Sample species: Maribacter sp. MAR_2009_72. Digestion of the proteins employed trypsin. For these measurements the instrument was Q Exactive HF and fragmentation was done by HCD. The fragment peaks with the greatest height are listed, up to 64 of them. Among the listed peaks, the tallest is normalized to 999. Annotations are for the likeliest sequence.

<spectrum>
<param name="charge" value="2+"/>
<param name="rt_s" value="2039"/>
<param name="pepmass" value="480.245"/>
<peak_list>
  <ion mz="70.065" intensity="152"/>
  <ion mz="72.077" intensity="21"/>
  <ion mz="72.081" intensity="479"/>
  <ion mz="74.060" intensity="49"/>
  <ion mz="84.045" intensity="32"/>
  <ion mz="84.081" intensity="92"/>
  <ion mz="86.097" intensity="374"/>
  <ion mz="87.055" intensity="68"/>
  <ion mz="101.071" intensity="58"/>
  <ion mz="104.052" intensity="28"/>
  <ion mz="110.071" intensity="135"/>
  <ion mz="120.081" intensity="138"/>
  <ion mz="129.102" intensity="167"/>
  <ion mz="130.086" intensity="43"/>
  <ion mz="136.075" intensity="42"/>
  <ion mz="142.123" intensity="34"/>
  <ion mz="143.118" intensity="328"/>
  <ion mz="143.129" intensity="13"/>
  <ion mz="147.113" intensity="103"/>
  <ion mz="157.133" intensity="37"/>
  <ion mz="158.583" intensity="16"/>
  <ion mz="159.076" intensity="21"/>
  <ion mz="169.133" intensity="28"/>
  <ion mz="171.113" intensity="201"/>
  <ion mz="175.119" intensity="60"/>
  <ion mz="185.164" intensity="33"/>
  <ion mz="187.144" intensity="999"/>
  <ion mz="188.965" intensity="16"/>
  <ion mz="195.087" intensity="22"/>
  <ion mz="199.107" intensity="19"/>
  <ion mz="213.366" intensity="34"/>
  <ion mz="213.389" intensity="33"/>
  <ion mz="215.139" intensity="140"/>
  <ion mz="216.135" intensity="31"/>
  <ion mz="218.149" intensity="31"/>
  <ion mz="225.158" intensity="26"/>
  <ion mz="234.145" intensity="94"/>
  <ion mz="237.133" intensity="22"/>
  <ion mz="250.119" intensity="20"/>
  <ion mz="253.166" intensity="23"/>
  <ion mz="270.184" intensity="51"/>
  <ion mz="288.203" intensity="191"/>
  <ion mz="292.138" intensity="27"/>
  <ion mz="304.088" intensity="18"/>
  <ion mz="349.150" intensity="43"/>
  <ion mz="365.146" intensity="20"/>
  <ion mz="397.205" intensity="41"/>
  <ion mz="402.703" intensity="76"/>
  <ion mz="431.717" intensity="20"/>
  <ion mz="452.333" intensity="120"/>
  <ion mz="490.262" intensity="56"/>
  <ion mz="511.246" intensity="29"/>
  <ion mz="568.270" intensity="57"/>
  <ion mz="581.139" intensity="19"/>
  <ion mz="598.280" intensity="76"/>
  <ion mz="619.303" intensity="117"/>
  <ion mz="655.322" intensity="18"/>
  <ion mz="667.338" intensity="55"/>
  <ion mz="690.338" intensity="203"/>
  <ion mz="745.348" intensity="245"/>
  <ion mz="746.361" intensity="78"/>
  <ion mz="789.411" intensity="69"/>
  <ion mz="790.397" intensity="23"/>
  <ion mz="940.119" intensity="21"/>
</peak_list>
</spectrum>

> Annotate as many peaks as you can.
147.113	y1 +K
234.145	y2 +S
397.205	y3 +Y
511.246	y4 +N
598.280	y5 +S
745.348	y6 +F
215.139	b2 +TI
129.102	y1-H2O
130.086	y1-NH3
216.135	y2-H2O
74.060	a1
187.144	a2
349.150	int FSN
365.146	int SNY
84.081	immonium K-NH3
86.097	immonium L/I
87.055	immonium N
120.081	immonium F
136.075	immonium Y

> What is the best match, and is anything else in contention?
TIFSNYSK (prob. 99%)

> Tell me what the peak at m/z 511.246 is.
m/z 511.246 is assigned as y4, that is, the last 4 residues (NYSK), charge 1+.

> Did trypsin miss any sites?
No, none.